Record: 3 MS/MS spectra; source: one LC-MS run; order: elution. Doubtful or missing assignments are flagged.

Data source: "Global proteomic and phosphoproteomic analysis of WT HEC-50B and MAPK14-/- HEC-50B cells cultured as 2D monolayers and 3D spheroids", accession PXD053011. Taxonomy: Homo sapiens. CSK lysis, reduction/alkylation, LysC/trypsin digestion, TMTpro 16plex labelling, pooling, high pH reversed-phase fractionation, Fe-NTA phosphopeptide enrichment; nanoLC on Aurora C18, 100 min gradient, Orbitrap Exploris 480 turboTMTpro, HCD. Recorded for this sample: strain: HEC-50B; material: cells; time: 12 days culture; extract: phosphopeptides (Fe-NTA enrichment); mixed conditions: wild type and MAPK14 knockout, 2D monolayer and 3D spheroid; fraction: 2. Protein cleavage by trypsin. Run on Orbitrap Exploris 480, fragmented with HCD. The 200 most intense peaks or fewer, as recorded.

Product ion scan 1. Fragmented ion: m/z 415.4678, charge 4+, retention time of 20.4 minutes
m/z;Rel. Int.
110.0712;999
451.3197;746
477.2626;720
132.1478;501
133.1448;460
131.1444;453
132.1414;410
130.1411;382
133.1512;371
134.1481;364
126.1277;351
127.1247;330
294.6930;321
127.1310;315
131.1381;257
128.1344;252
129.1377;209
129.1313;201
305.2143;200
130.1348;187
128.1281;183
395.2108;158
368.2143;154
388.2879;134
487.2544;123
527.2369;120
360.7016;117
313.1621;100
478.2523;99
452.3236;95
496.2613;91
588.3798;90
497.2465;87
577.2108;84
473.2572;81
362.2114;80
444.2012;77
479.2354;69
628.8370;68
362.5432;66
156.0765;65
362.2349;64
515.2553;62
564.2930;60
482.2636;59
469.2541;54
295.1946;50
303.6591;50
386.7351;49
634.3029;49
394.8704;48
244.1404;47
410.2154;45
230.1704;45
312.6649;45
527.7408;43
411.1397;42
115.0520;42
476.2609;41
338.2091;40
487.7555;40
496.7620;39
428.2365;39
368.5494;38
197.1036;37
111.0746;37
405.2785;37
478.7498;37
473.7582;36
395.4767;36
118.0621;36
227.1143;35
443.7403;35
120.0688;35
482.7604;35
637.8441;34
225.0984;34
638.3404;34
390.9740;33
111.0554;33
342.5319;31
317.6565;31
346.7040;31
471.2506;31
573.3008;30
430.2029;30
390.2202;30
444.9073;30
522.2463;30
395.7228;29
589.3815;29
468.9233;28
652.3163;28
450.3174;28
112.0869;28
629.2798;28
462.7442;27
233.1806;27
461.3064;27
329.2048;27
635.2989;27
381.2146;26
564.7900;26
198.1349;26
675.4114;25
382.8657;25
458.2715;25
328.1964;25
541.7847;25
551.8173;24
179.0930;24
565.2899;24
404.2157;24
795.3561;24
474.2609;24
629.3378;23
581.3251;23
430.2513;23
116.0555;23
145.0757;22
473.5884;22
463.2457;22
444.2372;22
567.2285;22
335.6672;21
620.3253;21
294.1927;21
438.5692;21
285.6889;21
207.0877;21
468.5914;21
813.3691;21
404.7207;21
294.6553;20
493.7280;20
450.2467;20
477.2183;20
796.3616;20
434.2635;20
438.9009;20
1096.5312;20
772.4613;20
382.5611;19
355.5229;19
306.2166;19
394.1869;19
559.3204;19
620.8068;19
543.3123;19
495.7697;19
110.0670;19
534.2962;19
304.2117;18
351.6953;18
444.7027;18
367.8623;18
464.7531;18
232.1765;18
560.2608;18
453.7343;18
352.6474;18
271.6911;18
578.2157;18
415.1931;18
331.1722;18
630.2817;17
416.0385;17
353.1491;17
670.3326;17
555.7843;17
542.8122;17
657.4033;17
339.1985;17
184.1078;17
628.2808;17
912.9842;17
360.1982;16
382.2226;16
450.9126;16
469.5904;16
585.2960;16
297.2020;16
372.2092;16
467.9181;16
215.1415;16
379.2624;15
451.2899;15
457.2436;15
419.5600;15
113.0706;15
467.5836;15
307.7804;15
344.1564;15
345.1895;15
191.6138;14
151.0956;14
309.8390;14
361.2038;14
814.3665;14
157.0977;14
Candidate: (+304.21)-GDSRS(+79.97)PSHK(+304.21)
Est. probability: 0.98
Formula: C54[13C]14H114N17[15N]4O24P; Species: Homo sapiens; Residues the ladder does not order: none
Peaks accounted for: 110.07 [Imm-H], 111.07 [Imm-H 13C], 112.09 [Imm-R-NH3], 126.13 [reporter ion], 127.12 [reporter ion], 127.13 [reporter ion], 128.13 [reporter ion], 128.13 [reporter ion], 129.13 [reporter ion], 129.14 [reporter ion], 130.13 [reporter ion], 130.14 [reporter ion], 131.14 [reporter ion], 131.14 [reporter ion], 132.14 [reporter ion], 132.15 [reporter ion], 133.14 [reporter ion], 133.15 [reporter ion], 134.15 [reporter ion], 197.10 [int SH-CO], 207.09 [int SH-H2O], 225.10 [int SH], 244.14 [int SR], 294.69 [y2++], 295.19 [y2++ 13C], 305.21 [cleaved tag], 306.22 [cleaved tag 13C], 329.20 [y3-H2O++], 338.21 [y3++], 351.70 [b4-H2O++], 360.70 [b4++], 361.20 [b4++ 13C], 362.23 [b1], 386.74 [y4++], 390.97 [precursor-H3PO4++++], 394.87 [y7+++], 395.21 [b5-H3PO4++], 411.14 [int SRS(+79.97)], 443.74 [b6-H3PO4++], 444.20 [b5++], 444.70 [b5++ 13C], 451.32 [y1], 452.32 [y1 13C], 477.26 [b2], 487.25 [b7-H3PO4++], 487.76 [b7-H3PO4++ 13C], 527.24 [b7-H2O++], 527.74 [b7-H2O++ 13C], 542.81 [y7-H3PO4++], 543.31 [y7-H3PO4++ 13C], 555.78 [b8-H3PO4++], 564.29 [b3], 588.38 [y2], 589.38 [y2 13C], 657.40 [y3-H2O], 675.41 [y3], 772.46 [y4]

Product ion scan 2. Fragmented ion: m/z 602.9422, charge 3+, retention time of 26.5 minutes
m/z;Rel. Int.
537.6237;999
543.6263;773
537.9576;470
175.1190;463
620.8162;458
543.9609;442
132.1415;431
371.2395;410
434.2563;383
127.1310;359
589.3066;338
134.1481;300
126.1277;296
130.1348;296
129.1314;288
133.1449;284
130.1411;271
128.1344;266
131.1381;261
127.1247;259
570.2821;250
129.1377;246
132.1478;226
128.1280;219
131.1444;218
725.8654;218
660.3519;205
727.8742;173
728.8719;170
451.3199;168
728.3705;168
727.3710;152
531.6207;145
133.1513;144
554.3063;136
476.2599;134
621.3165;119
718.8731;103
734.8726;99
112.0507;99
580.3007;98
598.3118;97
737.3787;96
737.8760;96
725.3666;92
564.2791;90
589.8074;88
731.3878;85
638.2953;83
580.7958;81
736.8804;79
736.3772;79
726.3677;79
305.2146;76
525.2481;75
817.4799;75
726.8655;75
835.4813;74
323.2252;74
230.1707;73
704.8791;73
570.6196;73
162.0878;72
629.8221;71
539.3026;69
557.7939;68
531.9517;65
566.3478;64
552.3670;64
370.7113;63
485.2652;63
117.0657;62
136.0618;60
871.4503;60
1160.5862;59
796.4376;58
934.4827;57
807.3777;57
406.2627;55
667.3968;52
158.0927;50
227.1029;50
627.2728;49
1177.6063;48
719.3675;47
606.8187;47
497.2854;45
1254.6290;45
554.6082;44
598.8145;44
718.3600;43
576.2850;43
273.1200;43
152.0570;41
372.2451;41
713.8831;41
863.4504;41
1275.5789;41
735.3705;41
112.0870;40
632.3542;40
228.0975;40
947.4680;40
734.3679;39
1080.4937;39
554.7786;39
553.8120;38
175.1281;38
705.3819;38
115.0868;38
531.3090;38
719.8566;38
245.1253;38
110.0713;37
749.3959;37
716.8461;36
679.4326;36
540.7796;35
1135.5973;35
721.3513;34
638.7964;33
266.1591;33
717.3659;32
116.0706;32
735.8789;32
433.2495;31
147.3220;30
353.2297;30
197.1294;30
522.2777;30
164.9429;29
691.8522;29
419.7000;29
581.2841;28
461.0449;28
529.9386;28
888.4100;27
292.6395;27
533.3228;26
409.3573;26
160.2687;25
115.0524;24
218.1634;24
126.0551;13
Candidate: (+304.21)-EPEAAS(+79.97)SRGS(+79.97)PVR
Est. probability: 0.95
Formula: C62[13C]7H118N20[15N]2O30P2; Species: Homo sapiens; Residues the ladder does not order: A5-S6, S7-S10, P11-V12
Peaks accounted for: 112.09 [Imm-R-NH3], 126.13 [reporter ion], 127.12 [reporter ion], 127.13 [reporter ion], 128.13 [reporter ion], 128.13 [reporter ion], 129.13 [reporter ion], 129.14 [reporter ion], 130.13 [reporter ion], 130.14 [reporter ion], 131.14 [reporter ion], 131.14 [reporter ion], 132.14 [reporter ion], 132.15 [reporter ion], 133.14 [reporter ion], 133.15 [reporter ion], 134.15 [reporter ion], 158.09 [y1-NH3], 175.12 [y1], 305.21 [cleaved tag], 353.23 [y3-H2O], 370.71 [y7-H3PO4++], 371.24 [y3], 372.25 [y3 13C], 406.26 [a1], 419.70 [y7++], 434.26 [b1], 497.29 [y5-H3PO4], 525.25 [y10-H3PO4++], 531.31 [b2], 557.79 [b8-H3PO4++], 570.28 [precursor-H3PO4+++], 570.62 [precursor-H3PO4+++ 13C], 632.35 [a3], 638.30 [y12-H3PO4++], 638.80 [y12-H3PO4++ 13C], 660.35 [b3], 731.39 [b4], 871.45 [b6-H3PO4], 1275.58 [y12-H3PO4]

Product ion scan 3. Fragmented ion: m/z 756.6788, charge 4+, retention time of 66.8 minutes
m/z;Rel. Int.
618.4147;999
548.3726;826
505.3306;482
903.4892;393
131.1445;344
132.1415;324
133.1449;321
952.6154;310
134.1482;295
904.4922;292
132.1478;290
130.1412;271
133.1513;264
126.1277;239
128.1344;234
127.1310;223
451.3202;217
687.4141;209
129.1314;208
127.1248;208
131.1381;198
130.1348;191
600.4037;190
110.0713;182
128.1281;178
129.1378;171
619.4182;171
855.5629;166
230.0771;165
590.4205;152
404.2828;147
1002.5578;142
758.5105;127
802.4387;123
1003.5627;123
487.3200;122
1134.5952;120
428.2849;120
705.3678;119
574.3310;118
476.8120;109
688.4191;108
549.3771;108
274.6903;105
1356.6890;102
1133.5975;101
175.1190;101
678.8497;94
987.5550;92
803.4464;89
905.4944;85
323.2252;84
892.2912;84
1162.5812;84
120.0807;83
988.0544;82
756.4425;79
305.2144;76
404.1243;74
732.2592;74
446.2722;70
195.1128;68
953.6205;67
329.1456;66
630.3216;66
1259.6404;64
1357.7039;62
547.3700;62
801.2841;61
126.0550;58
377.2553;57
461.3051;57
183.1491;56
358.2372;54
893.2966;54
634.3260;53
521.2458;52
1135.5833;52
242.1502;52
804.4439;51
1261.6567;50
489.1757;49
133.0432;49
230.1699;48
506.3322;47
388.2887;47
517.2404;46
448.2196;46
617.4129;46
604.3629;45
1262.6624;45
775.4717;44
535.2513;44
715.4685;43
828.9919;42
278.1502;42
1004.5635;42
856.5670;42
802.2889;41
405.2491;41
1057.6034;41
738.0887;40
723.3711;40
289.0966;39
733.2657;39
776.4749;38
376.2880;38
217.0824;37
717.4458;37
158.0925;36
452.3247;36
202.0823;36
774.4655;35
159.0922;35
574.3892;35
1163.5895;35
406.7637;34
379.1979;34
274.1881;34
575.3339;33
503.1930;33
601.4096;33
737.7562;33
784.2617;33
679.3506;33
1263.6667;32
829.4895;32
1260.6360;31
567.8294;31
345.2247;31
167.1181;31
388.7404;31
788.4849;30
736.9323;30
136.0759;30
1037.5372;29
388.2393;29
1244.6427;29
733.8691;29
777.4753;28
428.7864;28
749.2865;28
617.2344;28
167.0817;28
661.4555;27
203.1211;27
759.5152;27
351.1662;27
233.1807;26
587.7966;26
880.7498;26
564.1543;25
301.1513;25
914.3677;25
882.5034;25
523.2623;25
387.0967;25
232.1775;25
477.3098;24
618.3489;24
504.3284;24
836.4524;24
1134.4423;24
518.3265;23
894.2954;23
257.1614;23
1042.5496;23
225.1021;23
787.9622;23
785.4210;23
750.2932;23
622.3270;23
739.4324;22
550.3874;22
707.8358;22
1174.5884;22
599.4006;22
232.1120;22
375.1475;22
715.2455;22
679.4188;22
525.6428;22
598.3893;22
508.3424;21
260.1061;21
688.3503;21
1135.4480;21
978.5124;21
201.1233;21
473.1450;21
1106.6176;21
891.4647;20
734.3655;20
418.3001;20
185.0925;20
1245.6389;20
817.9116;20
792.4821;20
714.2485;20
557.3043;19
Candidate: (+304.21)-VTIPPPSSSVAISNHVT(+79.97)PPPIPK(+304.21)
Est. probability: 0.60
Other candidates: (+304.21)-VTIPPPSSSVAIS(+79.97)NHVTPPPIPK(+304.21) [0.35]
Species: Homo sapiens
Peaks accounted for (best match): 110.07 [Imm-H], 126.13 [reporter ion], 127.12 [reporter ion], 127.13 [reporter ion], 128.13 [reporter ion], 128.13 [reporter ion], 129.13 [reporter ion], 129.14 [reporter ion], 130.13 [reporter ion], 130.14 [reporter ion], 131.14 [reporter ion], 131.14 [reporter ion], 132.14 [reporter ion], 132.15 [reporter ion], 133.14 [reporter ion], 133.15 [reporter ion], 134.15 [reporter ion], 167.08 [int PS-H2O], 167.12 [int PP-CO], 185.09 [int PS], 195.11 [int PP], 201.12 [int IS], 202.08 [int SN], 274.69 [y2++], 305.21 [cleaved tag], 376.29 [a1], 379.20 [int PPPS], 404.28 [b1], 405.25 [int IPPP], 428.28 [y5++], 428.79 [y5++ 13C], 451.32 [y1], 452.32 [y1 13C], 476.81 [y6++], 477.31 [y6++ 13C], 487.32 [b2-H2O], 505.33 [b2], 506.33 [b2 13C], 518.33 [y7-H3PO4++], 548.37 [y2], 549.38 [y2 13C], 590.42 [a3], 600.40 [b3-H2O], 601.41 [b3-H2O 13C], 618.41 [b3], 619.42 [b3 13C], 661.46 [y3], 715.47 [b4], 736.93 [y11-H3PO4++], 758.51 [y4], 759.52 [y4 13C], 828.99 [y13-H3PO4++], 829.49 [y13-H3PO4++ 13C], 855.56 [y5], 856.57 [y5 13C], 952.62 [y6], 953.62 [y6 13C], 987.56 [b17-H3PO4++], 988.05 [b17-H3PO4++ 13C], 1057.60 [y18-H3PO4++], 1133.60 [b19++]